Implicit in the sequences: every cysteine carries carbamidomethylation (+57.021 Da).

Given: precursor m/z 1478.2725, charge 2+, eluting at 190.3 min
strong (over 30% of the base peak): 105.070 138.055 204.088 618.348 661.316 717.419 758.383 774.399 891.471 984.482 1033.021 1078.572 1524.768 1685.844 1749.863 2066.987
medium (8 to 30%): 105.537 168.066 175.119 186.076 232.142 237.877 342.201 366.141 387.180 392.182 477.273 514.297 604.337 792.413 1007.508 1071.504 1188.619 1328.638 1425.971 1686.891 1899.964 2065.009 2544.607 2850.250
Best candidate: YLDLLVSSPAFPQPVGSLSPEPM[Oxidation]PLER 90%
PTMs: oxidation on M23
Molecular formula: C135H211N31O41S
Calculated monoisotopic mass: 2954.5099 Da
Explained intensity: 49%
Cleavages seen: 12 of 26
From protein: 2-(3-amino-3-carboxypropyl)histidine synthase subunit 2 (DPH2, Q9BQC3)
Precursor neutral mass: 2954.530 Da
Residues whose order the peaks leave open: Y1-D3, P9-F11, P12-Q13, P14-V15, G16-L18, P20-E21, P22-M23, P24-E26
Peaks accounted for: 175.12: y1, 342.20: internal LDL, 392.18: b3, 514.30: y4, 618.35: b5, 717.42: b6, 758.38: y6, 891.47: b8, 984.48: y8, 1007.51: y9-CH4SO, 1033.02: y19 2+, 1071.50: y9, 1188.62: b11-H2O, 1328.64: y12, 1524.77: y14, 1749.86: y16, 2065.01: y19

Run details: Source organism: Homo sapiens. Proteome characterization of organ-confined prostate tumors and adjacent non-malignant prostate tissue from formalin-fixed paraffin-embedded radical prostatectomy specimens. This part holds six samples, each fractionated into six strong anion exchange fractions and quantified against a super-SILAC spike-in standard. Recorded for this sample: material: prostate tissue, FFPE radical prostatectomy; extract: whole cell protein extract, FASP digest; method: super-SILAC spike-in, SAX fractionation, Q Exactive. Enzyme used for proteolysis: trypsin. Fragmentation = HCD.